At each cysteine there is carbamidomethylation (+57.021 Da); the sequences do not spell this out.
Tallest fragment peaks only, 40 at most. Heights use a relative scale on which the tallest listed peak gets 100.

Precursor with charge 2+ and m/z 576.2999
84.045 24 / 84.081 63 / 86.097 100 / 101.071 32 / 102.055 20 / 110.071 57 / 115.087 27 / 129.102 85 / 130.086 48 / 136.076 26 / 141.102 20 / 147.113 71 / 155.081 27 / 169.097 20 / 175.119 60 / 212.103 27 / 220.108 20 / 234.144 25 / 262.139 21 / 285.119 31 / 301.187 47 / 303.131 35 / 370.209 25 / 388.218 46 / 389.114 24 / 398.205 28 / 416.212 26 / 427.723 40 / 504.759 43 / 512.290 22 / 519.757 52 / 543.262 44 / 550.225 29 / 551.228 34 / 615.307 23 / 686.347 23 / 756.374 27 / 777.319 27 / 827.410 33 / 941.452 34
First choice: IPNANVSGSHR [99%]
Theoretical neutral mass: 1150.5843 Da
Mass error: +0.8 ppm
Bond coverage: 6 of 10
Residues the ladder does not order: N5-V6, S7-H10
Peak annotations: 175.119 = y1; 543.262 = y5; 756.374 = y7; 827.410 = y8; 941.452 = y9; 519.757 = y10 2+; 86.097 = L/I immonium; 110.071 = H immonium

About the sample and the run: The sample comes from Mus musculus. The protein sample was treated with trypsin for digestion. Acquired on Q Exactive Plus with HCD.